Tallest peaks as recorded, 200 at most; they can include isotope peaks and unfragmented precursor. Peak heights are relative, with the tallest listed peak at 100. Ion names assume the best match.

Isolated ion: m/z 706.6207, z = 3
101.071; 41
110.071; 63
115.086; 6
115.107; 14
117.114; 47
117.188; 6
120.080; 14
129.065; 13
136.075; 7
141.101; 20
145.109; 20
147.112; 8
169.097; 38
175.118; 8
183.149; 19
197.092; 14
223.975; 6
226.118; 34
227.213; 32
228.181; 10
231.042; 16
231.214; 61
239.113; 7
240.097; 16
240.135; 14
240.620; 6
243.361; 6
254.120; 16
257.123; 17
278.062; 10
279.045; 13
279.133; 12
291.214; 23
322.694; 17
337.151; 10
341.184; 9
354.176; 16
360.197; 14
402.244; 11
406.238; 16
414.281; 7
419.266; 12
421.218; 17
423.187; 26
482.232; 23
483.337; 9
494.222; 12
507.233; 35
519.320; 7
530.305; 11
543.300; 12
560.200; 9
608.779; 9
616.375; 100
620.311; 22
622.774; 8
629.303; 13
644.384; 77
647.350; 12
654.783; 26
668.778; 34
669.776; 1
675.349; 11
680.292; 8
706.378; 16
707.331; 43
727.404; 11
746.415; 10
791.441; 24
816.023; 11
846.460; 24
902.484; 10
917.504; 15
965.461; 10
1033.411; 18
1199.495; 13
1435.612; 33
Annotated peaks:
360.197 → b_2
507.233 → b_3
620.311 → b_4
1199.495 → b_9
668.778 → b_10++
1435.612 → b_11
278.062 → y_2-H2O
279.045 → y_2-NH3
101.071 → Imm-Q
110.071 → Imm-H
145.109 → tag ion
115.107 → tag reporter
117.114 → tag reporter
Best candidate: [iTRAQ4plex]-SQM[Oxidation]LQQSSC[Methylthio]HVMQQQC[Methylthio]
Reliability: tentative, 55%
Measured neutral mass: 2116.840 Da

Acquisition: Species in the dataset: Triticum aestivum and Triticum turgidum subsp. durum. Amylase/trypsin inhibitors (ATIs) were silenced in common wheat (Bobwhite, by RNAi) and durum wheat (Svevo, by CRISPR-Cas9 editing), and controls and silenced lines were compared by several LC-MS/MS quantitation approaches. In this iTRAQ dataset each durum or common wheat repetition combined the control cultivar (two channels) and one silenced line (two channels) in a 4-plex, fractionated into 12 high-pH fractions. Experimental condition: material: wholemeal flour (grain); extract: total extractable protein (50% 1-propanol, Tris-HCl, DTT), tryptic peptides; itraq mix: control cultivar (114, 116) and ATI-silenced line (115, 117). Digestion: trypsin. Instrument of acquisition: Q Exactive HF.